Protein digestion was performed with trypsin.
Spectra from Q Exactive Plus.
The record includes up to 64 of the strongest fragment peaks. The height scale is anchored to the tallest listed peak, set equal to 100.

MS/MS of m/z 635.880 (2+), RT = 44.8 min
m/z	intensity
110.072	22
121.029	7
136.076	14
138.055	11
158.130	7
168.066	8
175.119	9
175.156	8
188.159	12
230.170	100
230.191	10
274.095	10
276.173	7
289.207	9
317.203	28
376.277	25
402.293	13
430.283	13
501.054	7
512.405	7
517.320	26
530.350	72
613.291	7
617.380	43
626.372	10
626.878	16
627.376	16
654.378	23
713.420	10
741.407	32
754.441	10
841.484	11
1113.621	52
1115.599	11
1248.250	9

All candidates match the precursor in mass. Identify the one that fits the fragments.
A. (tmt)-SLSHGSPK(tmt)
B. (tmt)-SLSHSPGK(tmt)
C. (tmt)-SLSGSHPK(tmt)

(tmt)-SLSHSPGK(tmt), choice B.

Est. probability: 0.99
Ions assigned: 230.170 [intact tag]; 530.350 [y3]; 617.380 [y4]; 741.407 [b5]; 317.203 [b1]; 517.320 [b3]; 376.277 [y1]; 654.378 [b4]; 110.072 [immonium H]; 627.376 [precursor-NH3++]; 626.878 [precursor-H2O++]; 402.293 [a2]; 430.283 [b2]; 841.484 [y6]; 713.420 [a5]; 754.441 [y5]; 289.207 [a1]